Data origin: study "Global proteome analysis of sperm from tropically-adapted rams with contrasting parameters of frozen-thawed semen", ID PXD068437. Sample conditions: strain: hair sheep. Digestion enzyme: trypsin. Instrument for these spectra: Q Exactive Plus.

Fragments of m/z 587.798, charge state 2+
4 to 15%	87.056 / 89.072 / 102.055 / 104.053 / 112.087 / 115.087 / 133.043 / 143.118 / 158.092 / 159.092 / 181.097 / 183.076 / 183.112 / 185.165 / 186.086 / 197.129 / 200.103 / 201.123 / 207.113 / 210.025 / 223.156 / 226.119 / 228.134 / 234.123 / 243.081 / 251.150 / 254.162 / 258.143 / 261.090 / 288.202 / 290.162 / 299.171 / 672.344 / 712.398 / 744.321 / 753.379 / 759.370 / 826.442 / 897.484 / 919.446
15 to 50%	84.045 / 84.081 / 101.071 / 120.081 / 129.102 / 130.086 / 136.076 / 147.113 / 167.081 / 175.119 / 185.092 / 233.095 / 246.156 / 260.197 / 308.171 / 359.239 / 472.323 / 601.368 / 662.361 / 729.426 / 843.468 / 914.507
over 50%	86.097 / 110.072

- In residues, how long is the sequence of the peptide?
  A total of 10 residues.

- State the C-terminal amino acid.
  Arginine, symbol R.

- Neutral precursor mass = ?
  1173.581 Da. Working: subtract the proton mass 1.00728 from the m/z, then multiply by 2.

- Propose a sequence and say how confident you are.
  1. EMANQELLAR: 99%

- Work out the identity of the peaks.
  175.119 [y1], 246.156 [y2], 359.239 [y3], 472.323 [y4], 601.368 [y5], 729.426 [y6], 843.468 [y7], 914.507 [y8], 261.090 [b2], 158.092 [y1-NH3], 712.398 [y6-NH3], 826.442 [y7-NH3], 897.484 [y8-NH3], 243.081 [b2-H2O], 102.055 [a1], 233.095 [a2], 84.045 [imm(E-H2O)], 86.097 [imm(L/I)], 87.056 [imm(N)], 101.071 [imm(Q)], 104.053 [imm(M)], 112.087 [imm(R-NH3)]

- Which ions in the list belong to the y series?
  y1, y2, y3, y4, y5, y6, y7 and y8.

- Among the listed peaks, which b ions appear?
  b2.

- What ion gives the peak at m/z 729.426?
  m/z 729.426 is labelled y6, which refers to the last 6 residues (QELLAR), charge 1+.

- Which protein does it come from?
  EF-hand calcium-binding domain-containing protein 6 (JEQ12_015218, A0A836AIB7), residues 1408 to 1417; it is shared, with other genes numbering 1.